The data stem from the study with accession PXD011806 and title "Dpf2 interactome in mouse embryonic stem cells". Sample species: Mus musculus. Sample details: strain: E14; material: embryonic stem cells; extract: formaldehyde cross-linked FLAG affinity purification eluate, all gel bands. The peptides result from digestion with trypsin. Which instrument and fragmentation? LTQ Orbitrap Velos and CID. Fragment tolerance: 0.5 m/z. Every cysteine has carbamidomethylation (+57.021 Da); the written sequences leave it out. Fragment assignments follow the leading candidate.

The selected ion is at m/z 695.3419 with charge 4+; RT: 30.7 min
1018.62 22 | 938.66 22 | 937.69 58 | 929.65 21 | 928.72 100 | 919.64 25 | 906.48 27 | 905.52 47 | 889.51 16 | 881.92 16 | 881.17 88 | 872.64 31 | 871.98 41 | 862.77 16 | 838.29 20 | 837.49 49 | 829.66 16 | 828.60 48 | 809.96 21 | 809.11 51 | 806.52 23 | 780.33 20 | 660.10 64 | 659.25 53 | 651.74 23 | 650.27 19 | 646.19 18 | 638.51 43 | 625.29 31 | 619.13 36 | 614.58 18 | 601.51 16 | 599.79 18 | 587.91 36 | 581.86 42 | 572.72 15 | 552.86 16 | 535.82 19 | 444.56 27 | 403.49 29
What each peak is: 780.33 is y13++, 809.11 is y14++ +G, 837.49 is y15++ +G, 881.17 is y16++ +S, 587.91 is y16+++, 937.69 is y17++ +L, 806.52 is b7+, 905.52 is b8+ +V, 1018.62 is b9+ +L, 581.86 is b11++ +SG, 601.51 is b12-H2O++, 906.48 is b8+ isotope
Sequence: KDLYANTVLSGGTTM[Dioxidation]YP[Oxidation]GIADRMQK
Estimated probability: 0.25
Runners-up: KDLYANTVLSGGTTM[Dioxidation]YPGIADRM[Oxidation]QK, 0.05; KDLYANTVLSGGTTM[Dioxidation]YPGLADRM[Oxidation]QK, 0.05
Observed mass: 2777.338 Da